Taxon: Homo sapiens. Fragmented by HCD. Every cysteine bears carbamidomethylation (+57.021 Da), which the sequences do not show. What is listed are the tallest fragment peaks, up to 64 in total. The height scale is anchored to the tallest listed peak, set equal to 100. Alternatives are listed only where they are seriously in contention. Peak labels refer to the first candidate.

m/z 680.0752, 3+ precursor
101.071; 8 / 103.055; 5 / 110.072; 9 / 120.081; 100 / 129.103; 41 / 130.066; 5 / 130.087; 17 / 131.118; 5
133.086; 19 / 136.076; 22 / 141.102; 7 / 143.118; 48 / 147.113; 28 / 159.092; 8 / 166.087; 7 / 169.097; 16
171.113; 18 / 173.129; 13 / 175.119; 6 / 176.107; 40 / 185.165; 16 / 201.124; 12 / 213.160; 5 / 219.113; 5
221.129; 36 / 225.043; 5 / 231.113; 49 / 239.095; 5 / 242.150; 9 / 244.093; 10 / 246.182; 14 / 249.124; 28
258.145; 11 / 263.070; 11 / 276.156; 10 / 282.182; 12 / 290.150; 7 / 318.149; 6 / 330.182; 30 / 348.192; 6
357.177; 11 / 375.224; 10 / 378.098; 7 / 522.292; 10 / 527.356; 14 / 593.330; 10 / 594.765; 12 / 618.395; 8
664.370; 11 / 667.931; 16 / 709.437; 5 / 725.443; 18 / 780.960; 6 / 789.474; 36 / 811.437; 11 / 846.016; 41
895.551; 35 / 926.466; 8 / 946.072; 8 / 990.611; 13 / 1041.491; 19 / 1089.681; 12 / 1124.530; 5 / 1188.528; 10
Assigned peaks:
  101.071 immonium Q
  120.081 immonium F
  129.103 y(1)-H2O
  130.087 y(1)-NH3
  141.102 int. PA-CO
  147.113 y(1)
  169.097 int. PA
  173.129 int. TV-CO
  185.165 int. VL-CO
  201.124 int. TV
  213.160 int. VL
  221.129 a(2)
  231.113 b(2)-H2O
  242.150 int. LQ
  244.093 int. QD
  246.182 y(2)
  249.124 b(2)
  282.182 int. PAI
  330.182 b(3)-H2O
  348.192 b(3)
  357.177 int. LQD
  527.356 y(5)
  618.395 y(11)++
  667.931 y(12)++
  709.437 int. PVRDLK
  725.443 y(13)++
  780.960 y(14)-NH3++
  789.474 y(14)++
  846.016 y(15)++
  895.551 y(16)++
  946.072 y(17)++
Candidate peptides:
- FTVLQDVPVRDLKPAIVK	0.99
Elemental formula: C95H160N24O25
Theoretical neutral mass: 2037.1986 Da
Precursor mass error: +2.5 ppm
Bond coverage: 10 of 17
Protein: Alpha-2-macroglobulin (A2M, P01023)
Location: 1431-1448
Taxon: Homo sapiens
Measured neutral mass: 2037.204 Da